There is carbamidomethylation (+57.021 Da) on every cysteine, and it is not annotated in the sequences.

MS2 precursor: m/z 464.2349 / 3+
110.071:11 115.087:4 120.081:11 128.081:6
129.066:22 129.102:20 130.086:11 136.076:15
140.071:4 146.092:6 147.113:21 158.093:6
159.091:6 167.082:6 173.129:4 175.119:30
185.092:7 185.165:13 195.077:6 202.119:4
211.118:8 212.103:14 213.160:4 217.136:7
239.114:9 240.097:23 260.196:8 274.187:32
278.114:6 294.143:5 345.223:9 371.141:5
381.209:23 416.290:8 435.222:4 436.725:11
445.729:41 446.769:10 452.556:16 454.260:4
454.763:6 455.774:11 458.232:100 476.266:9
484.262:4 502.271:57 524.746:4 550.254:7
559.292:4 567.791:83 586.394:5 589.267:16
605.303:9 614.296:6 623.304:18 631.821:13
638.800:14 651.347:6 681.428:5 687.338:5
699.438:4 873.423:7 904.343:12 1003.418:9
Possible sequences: {"QQMLEREMAVR": 0.99}
PTMs: none | Chemical formula: C56H99N19O18S2 | Calculated mass: 1389.6857 Da | Bond coverage: 10 of 10 | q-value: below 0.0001 | Protein: Spectrin beta chain (Sptbn2, Q68FG2) | Observed mass: 1389.683 Da | Order not shown by the fragments: none
Peaks accounted for: 158.093 y1-NH3; 175.119 y1; 239.114 b2-H2O; 240.097 b2-NH3; 274.187 y2; 345.223 y3; 371.141 b3-NH3; 381.209 y6(2+); 436.725 y7-H2O(2+); 445.729 y7(2+); 458.232 p-H2O(3+); 476.266 y4; 502.271 y8(2+); 550.254 b9-H2O(2+); 567.791 y9(2+); 605.303 y5; 623.304 y10-NH3(2+); 631.821 y10(2+); 873.423 y7-NH3

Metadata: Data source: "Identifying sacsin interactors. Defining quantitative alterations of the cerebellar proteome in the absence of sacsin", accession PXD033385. Organisms in this study: Homo sapiens and Mus musculus. Conditions of this sample: strain: C57BL/6; material: cerebellum; genotype: wild type; extract: whole tissue lysate (8 M urea); method: Orbitrap Exploris 480. Proteins were cut into peptides with trypsin. Peptides were fragmented with HCD.